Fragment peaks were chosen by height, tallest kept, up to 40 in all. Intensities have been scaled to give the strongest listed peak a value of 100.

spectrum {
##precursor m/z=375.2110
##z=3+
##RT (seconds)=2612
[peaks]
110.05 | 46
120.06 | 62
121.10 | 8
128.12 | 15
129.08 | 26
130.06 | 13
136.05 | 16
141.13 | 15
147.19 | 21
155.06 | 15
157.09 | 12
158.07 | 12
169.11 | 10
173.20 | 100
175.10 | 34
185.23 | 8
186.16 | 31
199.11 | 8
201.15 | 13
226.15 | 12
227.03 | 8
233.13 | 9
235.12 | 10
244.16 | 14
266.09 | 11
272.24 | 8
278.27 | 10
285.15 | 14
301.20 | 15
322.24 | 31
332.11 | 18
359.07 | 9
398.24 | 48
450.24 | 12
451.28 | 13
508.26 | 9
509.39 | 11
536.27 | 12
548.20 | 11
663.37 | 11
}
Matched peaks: y1+ = 147.19, y2+ = 244.16, y3+ = 301.20, y4+ = 398.24, y6+ = 663.37, y6++ = 332.11, b2+ = 201.15, y1-H2O+ = 129.08, y2-H2O+ = 226.15, a2+ = 173.20, imm H = 110.05, imm F = 120.06
Leading candidate: SILFHQPGPK (prob. 0.99)
Mods: none; Monoisotopic mass: 1122.6186 Da; Mass error: -6.6 ppm; Protein: Cilia-and flagella-associated protein 96 (AB1Y20_019646, A0AB34JRN5); Protein positions: 322-331; Organism: Prymnesium parvum; Observed mass: 1122.611 Da

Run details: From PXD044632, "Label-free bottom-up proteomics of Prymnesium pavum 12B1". Species: Prymnesium parvum. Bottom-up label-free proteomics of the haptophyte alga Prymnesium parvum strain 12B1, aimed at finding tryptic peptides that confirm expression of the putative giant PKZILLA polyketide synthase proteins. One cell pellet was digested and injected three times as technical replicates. Sample conditions: strain: 12B1; material: lyophilized cell pellet; extract: tryptic peptides (urea/SDS lysate). The sample was digested using trypsin. Note that the data were acquired on Orbitrap Fusion with HCD fragmentation. Fragment m/z values are accurate only to about 0.5.